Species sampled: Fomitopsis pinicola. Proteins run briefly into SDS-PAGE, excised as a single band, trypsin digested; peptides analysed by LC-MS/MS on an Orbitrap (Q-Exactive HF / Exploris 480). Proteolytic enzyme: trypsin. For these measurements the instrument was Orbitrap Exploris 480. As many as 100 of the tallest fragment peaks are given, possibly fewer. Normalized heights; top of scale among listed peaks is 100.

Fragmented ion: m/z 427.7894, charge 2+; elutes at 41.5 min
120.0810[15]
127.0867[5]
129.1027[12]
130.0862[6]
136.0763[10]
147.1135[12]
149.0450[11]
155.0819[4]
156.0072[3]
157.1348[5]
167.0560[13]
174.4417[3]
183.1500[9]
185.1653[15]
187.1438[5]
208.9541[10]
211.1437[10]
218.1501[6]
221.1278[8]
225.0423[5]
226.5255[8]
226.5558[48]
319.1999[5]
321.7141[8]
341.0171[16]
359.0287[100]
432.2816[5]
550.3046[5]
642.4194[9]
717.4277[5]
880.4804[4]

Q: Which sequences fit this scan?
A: IVPIITAK (99%)

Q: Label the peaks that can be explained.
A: y1-18 = 129.1027, y1-17 = 130.0862, y1 = 147.1135, a2 = 185.1653, y2 = 218.1501, y3 = 319.1999, y6(2+) = 321.7141, y4 = 432.2816, y6 = 642.4194

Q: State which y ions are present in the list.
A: y1, y2, y3, y4 and y6.

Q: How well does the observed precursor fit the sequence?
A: Since the calculated m/z is 427.7891, the error works out to +0.7 ppm.

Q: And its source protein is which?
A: Translation initiation factor eIF2B subunit epsilon (DAEQUDRAFT_345405, A0A165PHG2, Daedalea quercina), residues 97 to 104 (not unique: other genes encoding it, 1).